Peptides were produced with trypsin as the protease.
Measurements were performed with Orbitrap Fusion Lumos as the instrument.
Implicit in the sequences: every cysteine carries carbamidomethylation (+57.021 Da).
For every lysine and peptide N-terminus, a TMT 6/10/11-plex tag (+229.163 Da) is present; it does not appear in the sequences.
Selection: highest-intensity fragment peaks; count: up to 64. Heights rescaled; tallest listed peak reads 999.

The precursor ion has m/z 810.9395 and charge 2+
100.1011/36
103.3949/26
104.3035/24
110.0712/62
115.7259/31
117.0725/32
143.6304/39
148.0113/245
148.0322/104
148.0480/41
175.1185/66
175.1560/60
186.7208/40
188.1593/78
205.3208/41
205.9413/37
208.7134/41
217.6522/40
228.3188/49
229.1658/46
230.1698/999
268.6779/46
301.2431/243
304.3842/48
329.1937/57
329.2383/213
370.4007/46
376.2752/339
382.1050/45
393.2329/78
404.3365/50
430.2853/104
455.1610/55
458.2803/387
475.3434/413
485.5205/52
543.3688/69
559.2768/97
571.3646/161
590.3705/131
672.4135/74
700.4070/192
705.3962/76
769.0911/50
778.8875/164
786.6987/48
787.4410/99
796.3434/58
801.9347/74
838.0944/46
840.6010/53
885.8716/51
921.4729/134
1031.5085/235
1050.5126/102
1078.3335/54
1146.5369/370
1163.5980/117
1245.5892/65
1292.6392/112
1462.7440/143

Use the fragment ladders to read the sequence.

Charge 2+ and m/z 810.9395 put the neutral mass of the precursor at 1619.864 Da.

From the C-terminus, the y series, with water plus one proton (19.018) as its origin:
y1 376.2752: +357.2574 = K(+229.16)
y2 475.3434: +99.0682 = V
y3 590.3705: +115.0271 = D
y4 705.3962: +115.0257 = D
y6 921.4729: +216.0767 = a gap that could be D + T, or E + S
y7 1050.5126: +129.0397 = E
y8 1163.5980: +113.0854 = L/I
y9 1292.6392: +129.0412 = E
MH+ exceeds the last y ion by 328.23, corresponding to V with the terminal +229.16

b series, N-terminal end first, starting from the mass of a proton (1.007):
b1 329.2383: +328.2310 = V with the terminal +229.16
b2 458.2803: +129.0420 = E
b3 571.3646: +113.0843 = L/I
b4 700.4070: +129.0424 = E
b5 787.4410: +87.0340 = S
b7 1031.5085: +244.0675 = a gap that could be D + E
b8 1146.5369: +115.0284 = D
From the final b ion to the whole peptide (MH+ minus water): 456.32 = a gap that could be K(+229.16) + V

Joining the ladders at b 787.4410 and y 705.3962: 129.04 = E

This spectrum was matched to VELESEDDVK, which has a computed mass of 1619.866 Da. The steps do not tell L from I, so the letters chosen there are not shown by the ladders.

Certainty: secure
Fragment assignments: 376.2752 [y1 +K] | 475.3434 [y2 +V] | 590.3705 [y3 +D] | 705.3962 [y4 +D] | 921.4729 [y6 +SE] | 1050.5126 [y7 +E] | 1163.5980 [y8 +L] | 1292.6392 [y9 +E] | 329.2383 [b1 +V] | 458.2803 [b2 +E] | 571.3646 [b3 +L] | 700.4070 [b4 +E] | 787.4410 [b5 +S] | 1031.5085 [b7 +ED] | 1146.5369 [b8 +D] | 301.2431 [a1] | 430.2853 [a2] | 543.3688 [a3] | 672.4135 [a4] | 801.9347 [precursor-H2O^2] | 230.1698 [intact tag]